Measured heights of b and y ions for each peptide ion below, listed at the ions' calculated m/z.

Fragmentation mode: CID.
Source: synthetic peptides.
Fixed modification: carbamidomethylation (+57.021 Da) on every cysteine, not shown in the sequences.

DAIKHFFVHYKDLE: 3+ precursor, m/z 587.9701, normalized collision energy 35
667.330 / 1000 = y5
731.878 / 657 = y11^2
807.925 / 627 = b13^2
525.766 / 612 = y8^2
548.290 / 597 = b9^2
402.698 / 552 = y6^2
804.389 / 388 = y6
565.309 / 343 = b5
751.383 / 254 = b12^2
788.420 / 254 = y12^2
452.232 / 194 = y7^2
504.266 / 164 = y4
958.515 / 164 = b8
479.761 / 134 = b8^2
903.457 / 119 = y7
629.822 / 104 = b10^2
823.938 / 104 = y13^2
859.446 / 104 = b7
430.227 / 90 = b7^2
693.870 / 90 = b11^2
712.378 / 90 = b6
261.145 / 75 = y2
300.155 / 75 = b3
599.301 / 75 = y9^2
1050.526 / 75 = y8
187.071 / 45 = b2
356.692 / 45 = b6^2
376.171 / 30 = y3
428.250 / 15 = b4
1197.594 / 15 = y9

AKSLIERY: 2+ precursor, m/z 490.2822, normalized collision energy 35
780.425 / 1000 = y6
182.081 / 260 = y1
200.139 / 250 = b2
580.309 / 230 = y4
399.745 / 220 = b7^2
693.393 / 220 = y5
467.225 / 210 = y3
400.255 / 150 = b4
454.764 / 140 = y7^2
798.483 / 120 = b7
338.182 / 70 = y2
390.716 / 60 = y6^2
513.340 / 50 = b5
287.171 / 40 = b3
642.382 / 30 = b6
321.695 / 10 = b6^2

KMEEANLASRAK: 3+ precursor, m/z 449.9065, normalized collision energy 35
444.218 / 1000 = b8^2
610.309 / 690 = y11^2
532.320 / 390 = y5
461.283 / 320 = y4
544.788 / 200 = y10^2
601.303 / 180 = b11^2
703.308 / 170 = b6
415.746 / 90 = y8^2
266.664 / 80 = y5^2
323.206 / 60 = y6^2
480.267 / 60 = y9^2
645.404 / 60 = y6
816.392 / 60 = b7
408.700 / 50 = b7^2
380.227 / 40 = y7^2
518.228 / 40 = b4
589.265 / 40 = b5
147.113 / 20 = y1
352.158 / 20 = b6^2
374.251 / 20 = y3
565.785 / 20 = b10^2
130.575 / 10 = b2^2
231.145 / 10 = y4^2
260.143 / 10 = b2
389.185 / 10 = b3
487.734 / 10 = b9^2